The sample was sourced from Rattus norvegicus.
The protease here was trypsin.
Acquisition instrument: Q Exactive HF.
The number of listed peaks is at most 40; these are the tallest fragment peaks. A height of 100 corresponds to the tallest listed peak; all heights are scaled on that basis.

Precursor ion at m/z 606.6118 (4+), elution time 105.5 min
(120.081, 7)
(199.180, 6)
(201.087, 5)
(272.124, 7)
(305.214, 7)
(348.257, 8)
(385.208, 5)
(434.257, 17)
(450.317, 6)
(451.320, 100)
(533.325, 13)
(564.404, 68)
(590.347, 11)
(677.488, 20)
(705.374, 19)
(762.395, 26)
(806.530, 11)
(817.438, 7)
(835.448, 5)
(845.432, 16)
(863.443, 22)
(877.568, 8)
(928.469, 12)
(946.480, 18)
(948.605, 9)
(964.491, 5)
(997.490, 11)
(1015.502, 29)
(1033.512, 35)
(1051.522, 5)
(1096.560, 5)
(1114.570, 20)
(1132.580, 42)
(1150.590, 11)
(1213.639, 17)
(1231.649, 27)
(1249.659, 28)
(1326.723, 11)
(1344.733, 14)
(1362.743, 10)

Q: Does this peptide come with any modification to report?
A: Yes; a TMTpro tag on the N-terminus and a TMTpro tag on K18.

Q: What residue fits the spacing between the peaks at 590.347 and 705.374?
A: The distance between the peaks is 115.027, which fits the residue mass of aspartate (D), 115.027.

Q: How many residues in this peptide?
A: It has 18 residues.

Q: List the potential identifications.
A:
#1 (+304.21)-EVGDGTTSVVIIAAELLK(+304.21): near certain

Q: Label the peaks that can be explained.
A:
451.320: y1
564.404: y2
1132.580: b9-H2O
1033.512: b8-H2O
1249.659: b10
1231.649: b10-H2O
762.395: b5
863.443: b6
677.488: y3
705.374: b4
946.480: b7-H2O
434.257: b1
845.432: b6-H2O
1344.733: b11-H2O
533.325: b2
590.347: b3
806.530: y4
1150.590: b9
1362.743: b11
948.605: y6
877.568: y5
272.124: int(VGD)
305.214: cleaved tag
385.208: int(IAAE)
964.491: b7
201.087: int(AE)
835.448: a6
1051.522: b8

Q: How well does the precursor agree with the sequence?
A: Compared with the calculated m/z (606.6118), the error amounts to 0.0 ppm.